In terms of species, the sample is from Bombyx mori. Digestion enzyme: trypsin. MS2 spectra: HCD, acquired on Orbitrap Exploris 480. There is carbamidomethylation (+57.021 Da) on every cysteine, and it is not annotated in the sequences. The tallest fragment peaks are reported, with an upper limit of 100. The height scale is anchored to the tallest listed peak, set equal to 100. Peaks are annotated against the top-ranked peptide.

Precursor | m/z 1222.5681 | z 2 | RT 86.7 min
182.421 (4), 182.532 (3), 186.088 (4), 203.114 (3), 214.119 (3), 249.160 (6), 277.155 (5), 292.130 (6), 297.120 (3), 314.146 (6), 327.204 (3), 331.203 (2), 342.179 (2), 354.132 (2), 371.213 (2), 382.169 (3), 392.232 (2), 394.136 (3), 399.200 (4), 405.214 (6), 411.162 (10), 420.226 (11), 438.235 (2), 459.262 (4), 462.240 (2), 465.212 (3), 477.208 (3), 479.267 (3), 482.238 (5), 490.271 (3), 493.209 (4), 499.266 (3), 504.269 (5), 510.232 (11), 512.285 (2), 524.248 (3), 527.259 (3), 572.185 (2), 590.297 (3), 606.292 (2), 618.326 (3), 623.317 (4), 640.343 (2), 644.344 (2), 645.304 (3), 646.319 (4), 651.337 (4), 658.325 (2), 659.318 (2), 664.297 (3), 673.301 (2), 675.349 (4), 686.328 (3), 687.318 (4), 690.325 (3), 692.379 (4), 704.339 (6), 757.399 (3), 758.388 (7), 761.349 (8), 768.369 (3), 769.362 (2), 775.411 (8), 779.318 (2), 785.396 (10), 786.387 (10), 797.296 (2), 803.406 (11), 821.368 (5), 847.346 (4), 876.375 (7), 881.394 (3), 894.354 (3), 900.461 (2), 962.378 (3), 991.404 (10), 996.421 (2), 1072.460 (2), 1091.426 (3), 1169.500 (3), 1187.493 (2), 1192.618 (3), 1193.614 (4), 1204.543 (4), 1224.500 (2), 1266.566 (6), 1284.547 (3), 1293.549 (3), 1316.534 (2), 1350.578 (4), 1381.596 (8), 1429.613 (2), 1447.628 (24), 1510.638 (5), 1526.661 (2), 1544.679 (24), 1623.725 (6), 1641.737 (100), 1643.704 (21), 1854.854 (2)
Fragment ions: 504.269 y_4, 651.337 y_5, 881.394 y_7, 996.421 y_8, 1293.549 y_11, 1350.578 y_12, 1447.628 y_13, 1544.679 y_14, 1641.737 y_15, 821.368 y_15²⁺, 1854.854 y_18, 277.155 b_2, 405.214 b_3, 462.240 b_4, 590.297 b_5, 704.339 b_7, 803.406 b_8, 900.461 b_9, 1429.613 y_13-H2O, 1526.661 y_14-H2O, 1623.725 y_15-H2O, 686.328 b_7-H2O, 687.318 b_7-NH3, 785.396 b_8-H2O, 786.387 b_8-NH3, 249.160 a_2, 775.411 a_8, 186.088 QG internal, 214.119 GGV internal, 292.130 YQ internal, 314.146 QGQ internal, 342.179 QGGV internal, 420.226 PPPGA internal, 477.208 YQGQ internal, 572.185 PEDDD internal
First choice: LYQGQGGVPPPGAPEDDDFKDEL
Probability: 99%
Also possible: none
Monoisotopic mass: 2443.1179 Da | Backbone bonds with an ion: 14 of 22